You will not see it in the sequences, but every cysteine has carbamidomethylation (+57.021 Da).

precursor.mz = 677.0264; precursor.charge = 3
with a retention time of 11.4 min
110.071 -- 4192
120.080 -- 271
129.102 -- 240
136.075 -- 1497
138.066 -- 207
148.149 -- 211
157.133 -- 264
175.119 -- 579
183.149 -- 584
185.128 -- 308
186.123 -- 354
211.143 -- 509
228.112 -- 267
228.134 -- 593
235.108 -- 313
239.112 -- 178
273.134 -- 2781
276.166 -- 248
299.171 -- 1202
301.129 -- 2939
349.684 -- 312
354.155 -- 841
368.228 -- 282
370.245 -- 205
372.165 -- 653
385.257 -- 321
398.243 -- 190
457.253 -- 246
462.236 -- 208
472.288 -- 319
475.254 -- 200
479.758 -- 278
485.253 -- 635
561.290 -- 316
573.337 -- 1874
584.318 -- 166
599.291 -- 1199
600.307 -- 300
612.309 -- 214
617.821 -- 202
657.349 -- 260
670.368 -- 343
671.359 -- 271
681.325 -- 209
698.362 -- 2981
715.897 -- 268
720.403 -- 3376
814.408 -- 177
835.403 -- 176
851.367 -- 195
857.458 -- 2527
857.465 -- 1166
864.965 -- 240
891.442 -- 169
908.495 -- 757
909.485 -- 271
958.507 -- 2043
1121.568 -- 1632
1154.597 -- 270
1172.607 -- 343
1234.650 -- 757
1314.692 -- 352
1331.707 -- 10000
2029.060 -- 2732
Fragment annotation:
mz,ion
175.119,y1+ +R
385.257,y3+ +PI
472.288,y4+ +S
573.337,y5+ +T
720.403,y6+ +F
857.465,y7+ +H
958.507,y8+ +T
479.758,y8++
1121.568,y9+ +Y
561.290,y9++
1234.650,y10+ +L
1331.707,y11+ +P
715.897,y12++ +V
864.965,y15++ +ALN
301.129,b2+ +HY
372.165,b3+ +A
485.253,b4+ +L
599.291,b5+ +N
698.362,b6+ +V
349.684,b6++
908.495,b8+ +PL
1172.607,b10+ +YT
368.228,y3-NH3+
228.134,y4-NH3++
1314.692,y11-NH3+
657.349,y11-H2O++
354.155,b3-H2O+
1154.597,b10-H2O+
273.134,a2+
457.253,a4+
670.368,a6+
2029.060,parent+
157.133,AL-CO internal
183.149,PL-CO internal
185.128,AL internal
211.143,PL internal
235.108,YA internal
239.112,TH internal
299.171,ALN internal
462.236,YALN internal
475.254,PLYT internal
612.309,PLYTH internal
110.071,imm. H
120.080,imm. F
136.075,imm. Y
Suggested sequence: HYALNVPLYTHFTSPIR (very high)
PTMs: none
Chemical formula: C96H141N25O24
Theoretical neutral mass: 2028.0581 Da
Precursor error: -0.4 ppm
Intensity explained: 89%
Bonds covered: 14 of 16
Neutral mass: 2028.057 Da

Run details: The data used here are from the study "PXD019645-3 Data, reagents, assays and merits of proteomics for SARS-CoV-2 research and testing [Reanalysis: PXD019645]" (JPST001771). Experimental condition: material: cells. The protease here was trypsin. Measured on Orbitrap Fusion Lumos.